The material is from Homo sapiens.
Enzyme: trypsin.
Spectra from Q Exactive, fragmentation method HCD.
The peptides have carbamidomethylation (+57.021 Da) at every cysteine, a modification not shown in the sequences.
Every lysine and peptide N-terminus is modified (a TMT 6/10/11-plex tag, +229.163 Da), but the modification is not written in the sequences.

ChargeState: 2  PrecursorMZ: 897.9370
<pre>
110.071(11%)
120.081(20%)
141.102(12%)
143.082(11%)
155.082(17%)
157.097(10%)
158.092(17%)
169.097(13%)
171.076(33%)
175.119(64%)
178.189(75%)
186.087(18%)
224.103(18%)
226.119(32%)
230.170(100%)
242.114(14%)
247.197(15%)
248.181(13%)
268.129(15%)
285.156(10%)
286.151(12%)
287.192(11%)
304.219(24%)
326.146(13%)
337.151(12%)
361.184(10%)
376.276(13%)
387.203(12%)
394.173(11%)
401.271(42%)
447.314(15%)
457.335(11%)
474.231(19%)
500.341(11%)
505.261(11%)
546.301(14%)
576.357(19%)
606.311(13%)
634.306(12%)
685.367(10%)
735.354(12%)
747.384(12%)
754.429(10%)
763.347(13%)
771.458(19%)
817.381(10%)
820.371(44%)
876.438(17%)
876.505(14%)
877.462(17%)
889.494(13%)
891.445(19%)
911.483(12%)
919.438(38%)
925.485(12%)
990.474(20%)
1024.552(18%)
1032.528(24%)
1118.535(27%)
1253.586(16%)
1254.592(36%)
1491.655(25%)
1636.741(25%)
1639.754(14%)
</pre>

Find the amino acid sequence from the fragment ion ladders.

Precursor (2+) at m/z 897.9370: neutral mass 1793.859 Da.

Series: y; read from: C-terminus; start: water plus a proton (19.018):
y1 175.119: +156.101 = R
y? 546.301: +371.182 = unidentified residues
y? 876.438: +330.137 = unidentified residues
y? 1032.528: +156.090 = possibly R, or G + V
From the last y ion to the whole peptide (MH+): 762.34 = unidentified residues

b series read N-terminus first; origin at a proton (1.007):
b1 287.192: +286.185 = G with the terminal +229.16
b? 505.261: +218.069 = possibly A + M(+15.99), or M + S
b? 634.306: +129.045 = E
b? 763.347: +129.041 = E
b? 820.371: +57.024 = G
b? 919.438: +99.067 = V
b? 990.474: +71.036 = A
b? 1118.535: +128.061 = Q

Between the cleavages of b 1118.535 and y 546.301, by the precursor mass: 131.04 = M

The steps fix G[218.069]EEGVAQM[371.182]R, where a mass stands for residues that they leave open.

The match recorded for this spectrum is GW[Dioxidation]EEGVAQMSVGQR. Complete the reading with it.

The gap of 218.069 is W[Dioxidation], calculated 218.069.
The gap of 371.182 is SVGQ, calculated 371.180.
Calculated mass 1793.857 Da; observed 1793.859 Da.

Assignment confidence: fairly high, 90%
Fragment ions:
y1	175.119
y5	546.301
y8	876.438
y10	1032.528
b1	287.192
b2	505.261
b3	634.306
b4	763.347
b5	820.371
b6	919.438
b7	990.474
b8	1118.535
y1-17	158.092
y2-17	286.151
y13-17	1491.655
a3	606.311
a4	735.354
a6	891.445
internal VGQ	285.156
intact tag	230.170